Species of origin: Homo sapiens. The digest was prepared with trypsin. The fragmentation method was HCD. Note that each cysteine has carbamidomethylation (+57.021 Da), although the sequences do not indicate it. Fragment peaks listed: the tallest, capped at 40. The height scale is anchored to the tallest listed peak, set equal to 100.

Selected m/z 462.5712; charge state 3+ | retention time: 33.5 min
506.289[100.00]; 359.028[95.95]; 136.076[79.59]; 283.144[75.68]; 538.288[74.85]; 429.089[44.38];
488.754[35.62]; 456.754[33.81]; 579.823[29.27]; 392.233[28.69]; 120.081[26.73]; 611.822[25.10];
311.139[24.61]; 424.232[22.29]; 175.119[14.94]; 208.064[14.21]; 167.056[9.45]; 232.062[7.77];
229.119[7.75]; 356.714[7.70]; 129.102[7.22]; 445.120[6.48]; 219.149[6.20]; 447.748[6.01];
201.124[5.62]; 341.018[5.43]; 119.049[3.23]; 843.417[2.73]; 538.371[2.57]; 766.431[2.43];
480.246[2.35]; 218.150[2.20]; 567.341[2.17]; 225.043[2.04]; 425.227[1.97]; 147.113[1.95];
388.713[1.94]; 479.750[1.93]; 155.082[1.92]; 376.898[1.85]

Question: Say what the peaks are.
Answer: 120.081: imm(F); 136.076: imm(Y); 175.119: y1; 201.124: int VE-CO; 229.119: int VE; 283.144: a2; 311.139: b2; 356.714: y7-CH4SO++; 388.713: y7++; 392.233: y8-CH4SO++; 424.232: y8++; 456.754: y9-CH4SO++; 479.750: y9-H2O++; 480.246: y9-NH3++; 488.754: y9++; 506.289: y10-CH4SO++; 538.288: y10++; 579.823: y11-CH4SO++; 611.822: y11++

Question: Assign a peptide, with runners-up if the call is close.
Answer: YFVEAGAM[Oxidation]AVRR
Confidence: 99%
Runners-up: none in contention

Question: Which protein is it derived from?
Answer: T-complex protein 1 subunit alpha (TCP1, P17987), residues 299 to 310.